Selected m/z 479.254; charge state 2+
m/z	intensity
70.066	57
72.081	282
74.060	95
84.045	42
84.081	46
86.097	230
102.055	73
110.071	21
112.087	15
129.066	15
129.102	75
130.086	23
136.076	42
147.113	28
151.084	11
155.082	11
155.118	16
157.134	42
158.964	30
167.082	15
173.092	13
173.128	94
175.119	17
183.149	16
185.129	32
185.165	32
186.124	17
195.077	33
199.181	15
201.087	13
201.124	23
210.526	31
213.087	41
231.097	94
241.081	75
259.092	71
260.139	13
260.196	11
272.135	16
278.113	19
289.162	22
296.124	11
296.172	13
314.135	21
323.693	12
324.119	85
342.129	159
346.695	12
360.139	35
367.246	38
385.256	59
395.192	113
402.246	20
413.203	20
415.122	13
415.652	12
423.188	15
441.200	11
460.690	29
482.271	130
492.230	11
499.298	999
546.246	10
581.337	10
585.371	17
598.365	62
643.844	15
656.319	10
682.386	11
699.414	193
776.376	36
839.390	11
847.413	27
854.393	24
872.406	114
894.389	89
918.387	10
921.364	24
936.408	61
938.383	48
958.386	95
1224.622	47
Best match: EETVPIRN (confidence 99%)
Chemical formula: C40H68N12O15; Share of listed intensity explained: 62%; Backbone bonds with an ion: 5 of 7; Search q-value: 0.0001; From protein: Proteasome subunit beta (psmB1, A0A060HGL0); Organism: Nitrososphaera viennensis; Neutral mass: 956.493 Da; Order taken from the database: R7-N8
Interpreted peaks: Imm-P 70.066 | Imm-V 72.081 | Imm-T 74.060 | Imm-E-18 84.045 | Imm-L/I 86.097 | a1 102.055 | Imm-R-17 112.087 | internal TV-28 173.128 | internal TV 201.124 | a2 231.097 | b2-18 241.081 | b2 259.092 | y2-17 272.135 | y2 289.162 | b3-18 342.129 | b3 360.139 | internal PIR 367.246 | y3 402.246 | b4-18 441.200 | y4-17 482.271 | y4 499.298 | y5-17 581.337 | y5 598.365 | y6-17 682.386 | y6 699.414

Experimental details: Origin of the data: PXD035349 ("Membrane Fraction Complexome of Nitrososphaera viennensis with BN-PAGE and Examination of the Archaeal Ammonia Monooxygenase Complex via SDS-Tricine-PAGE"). Origin (species): Nitrososphaera viennensis EN76. Membrane fractions were isolated by ultracentrifugation, solubilised with DDM and separated by 3-12% BN-PAGE or 15% SDS-Tricine-PAGE. Gel bands were reduced, alkylated and digested with trypsin, chymotrypsin or GluC, then desalted on C18 StageTips. Analysis by nanoLC-MS/MS on a Q Exactive HF-X with HCD. Sample conditions: strain: EN76; material: membrane fraction; medium: freshwater medium with ammonium chloride and pyruvate; setting: continuous bioreactor culture; extract: n-dodecyl-beta-D-maltoside solubilised membrane proteins, gel bands. Proteolysis: trypsin. Charge deconvolution was applied to those fragments whose charge was readable.